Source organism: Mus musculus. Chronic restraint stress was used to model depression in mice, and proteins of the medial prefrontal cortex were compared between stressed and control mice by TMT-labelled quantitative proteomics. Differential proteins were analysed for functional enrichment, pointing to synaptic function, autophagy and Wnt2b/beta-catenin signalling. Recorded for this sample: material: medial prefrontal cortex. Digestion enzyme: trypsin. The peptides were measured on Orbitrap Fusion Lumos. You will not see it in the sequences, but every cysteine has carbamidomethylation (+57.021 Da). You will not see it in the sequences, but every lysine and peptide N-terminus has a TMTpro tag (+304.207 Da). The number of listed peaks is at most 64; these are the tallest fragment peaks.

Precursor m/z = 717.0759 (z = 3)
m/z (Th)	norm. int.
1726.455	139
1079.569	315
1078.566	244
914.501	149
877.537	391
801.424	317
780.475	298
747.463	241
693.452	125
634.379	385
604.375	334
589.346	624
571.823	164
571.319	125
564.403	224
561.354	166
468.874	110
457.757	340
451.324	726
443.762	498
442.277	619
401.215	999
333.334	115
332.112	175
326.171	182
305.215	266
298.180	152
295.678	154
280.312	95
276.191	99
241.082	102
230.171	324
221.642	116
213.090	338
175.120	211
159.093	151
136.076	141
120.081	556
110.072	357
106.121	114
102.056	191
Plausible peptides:
1. HFPDILNMPSELK, 99%
PTMs: only the fixed ones | Elemental formula: C86[13C]14H159N19[15N]4O26S | Calculated monoisotopic mass: 2148.1898 Da | Mass error: +7.5 ppm | Matched intensity: 64% | Bonds covered: 10 of 12 | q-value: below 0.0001 | Protein: Disheveled-associated activator of morphogenesis 2 (Daam2, Q80U19) | Species: Mus musculus | Order taken from the database: P3-D4, L6-N7
Labelled peaks:
mz,ion
401.215,b4++
451.324,y1
589.346,b2
442.277,b1
120.081,immonium F
877.537,y5
110.072,immonium H
457.757,b5++
213.090,int PD
801.424,b4
780.475,y4
305.215,cleaved tag
564.403,y2
102.056,immonium E
326.171,int PDI
561.354,a2
571.823,b7++ M+1
914.501,b5
693.452,y3
571.319,b7++
221.642,b1++